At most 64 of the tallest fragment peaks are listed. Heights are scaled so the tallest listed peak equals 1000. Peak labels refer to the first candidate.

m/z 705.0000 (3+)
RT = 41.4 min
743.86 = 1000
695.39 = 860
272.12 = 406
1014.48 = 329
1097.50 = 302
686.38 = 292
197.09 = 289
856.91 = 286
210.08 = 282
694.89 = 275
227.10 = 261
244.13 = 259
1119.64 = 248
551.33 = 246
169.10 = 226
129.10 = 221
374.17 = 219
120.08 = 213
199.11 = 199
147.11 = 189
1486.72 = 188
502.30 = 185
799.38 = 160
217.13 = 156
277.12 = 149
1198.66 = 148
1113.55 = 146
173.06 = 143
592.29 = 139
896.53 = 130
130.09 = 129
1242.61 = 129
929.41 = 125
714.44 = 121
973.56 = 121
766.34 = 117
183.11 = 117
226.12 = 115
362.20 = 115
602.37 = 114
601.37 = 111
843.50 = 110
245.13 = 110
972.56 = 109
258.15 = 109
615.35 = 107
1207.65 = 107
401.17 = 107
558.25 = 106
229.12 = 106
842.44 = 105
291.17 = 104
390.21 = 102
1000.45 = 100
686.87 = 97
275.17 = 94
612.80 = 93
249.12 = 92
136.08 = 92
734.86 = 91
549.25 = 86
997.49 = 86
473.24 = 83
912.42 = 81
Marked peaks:
147.11 y1 +K
291.17 y3 +SG
362.20 y4 +A
592.29 y6 +TE
842.44 y8 +HL
1014.48 y10 +GD
1113.55 y11 +V
1242.61 y12 +E
1486.72 y14 +PF
743.86 y14 2+
856.91 y16 2+ +PE
173.06 b2 +DG
272.12 b3 +V
401.17 b4 +E
129.10 y1-H2O
130.09 y1-NH3
473.24 y5-H2O
612.80 y12-H2O 2+
734.86 y14-H2O 2+
799.38 y15-H2O 2+
912.42 y17-H2O 2+
244.13 a3
374.17 int. EPF
120.08 imm. F
Ranked matches: {"DGVEPEPFEVGDHLTEASGK": "99%"}
Molecular formula: C91H137N23O35
Mass error: +6.3 ppm
Intensity explained: 42%
Cleavages seen: 12 of 19
Protein: Chromodomain-helicase-DNA-binding protein 1-like (CHD1L, Q86WJ1)

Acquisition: The sample was sourced from Homo sapiens. These are HCD spectra.